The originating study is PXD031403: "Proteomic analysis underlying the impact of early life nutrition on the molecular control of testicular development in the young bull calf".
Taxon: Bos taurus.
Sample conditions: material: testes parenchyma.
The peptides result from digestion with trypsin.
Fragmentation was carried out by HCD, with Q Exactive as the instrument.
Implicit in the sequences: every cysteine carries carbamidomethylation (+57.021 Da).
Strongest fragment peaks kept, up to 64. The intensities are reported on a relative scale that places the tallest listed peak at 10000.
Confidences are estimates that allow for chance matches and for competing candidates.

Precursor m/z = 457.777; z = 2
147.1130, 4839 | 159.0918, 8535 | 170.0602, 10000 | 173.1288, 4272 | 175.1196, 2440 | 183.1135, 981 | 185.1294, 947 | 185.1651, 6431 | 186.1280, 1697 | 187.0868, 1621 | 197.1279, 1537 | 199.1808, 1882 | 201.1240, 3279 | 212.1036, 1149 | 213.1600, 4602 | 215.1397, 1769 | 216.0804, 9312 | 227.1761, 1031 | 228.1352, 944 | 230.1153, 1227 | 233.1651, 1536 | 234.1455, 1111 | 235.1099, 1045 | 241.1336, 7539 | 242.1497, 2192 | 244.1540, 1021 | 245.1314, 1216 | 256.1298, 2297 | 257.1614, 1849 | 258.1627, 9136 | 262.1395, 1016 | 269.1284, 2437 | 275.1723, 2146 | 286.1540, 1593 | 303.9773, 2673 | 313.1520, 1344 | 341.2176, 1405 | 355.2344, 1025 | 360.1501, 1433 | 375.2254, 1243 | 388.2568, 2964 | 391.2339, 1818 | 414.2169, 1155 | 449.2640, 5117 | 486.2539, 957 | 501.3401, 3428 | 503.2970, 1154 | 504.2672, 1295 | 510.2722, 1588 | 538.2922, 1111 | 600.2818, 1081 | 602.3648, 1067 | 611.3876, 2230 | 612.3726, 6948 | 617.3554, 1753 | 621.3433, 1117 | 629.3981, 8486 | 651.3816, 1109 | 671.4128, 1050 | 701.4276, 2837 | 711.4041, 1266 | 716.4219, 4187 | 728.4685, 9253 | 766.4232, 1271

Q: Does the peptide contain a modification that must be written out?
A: No, none to report.

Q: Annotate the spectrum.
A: 147.1130 [y1+ +K]; 275.1723 [y2+ +Q]; 388.2568 [y3+ +L]; 501.3401 [y4+ +L]; 629.3981 [y5+ +Q]; 728.4685 [y6+ +V]; 286.1540 [b2+ +WV]; 414.2169 [b3+ +Q]; 257.1614 [y2-H2O+]; 612.3726 [y5-NH3+]; 510.2722 [b4-NH3+]; 258.1627 [a2+]; 449.2640 [parent-NH3++]; 341.2176 [int(VQL)]; 355.2344 [int(QLL)]; 159.0918 [immonium W]

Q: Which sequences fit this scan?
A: WVQLLQK [confident]
Looks chimeric with: SLVIELDK (2+), giving 201.1240 [b2+]; 262.1395 [y2+]; 375.2254 [y3+]; 504.2672 [y4+]; 617.3554 [y5+]; 716.4219 [y6+]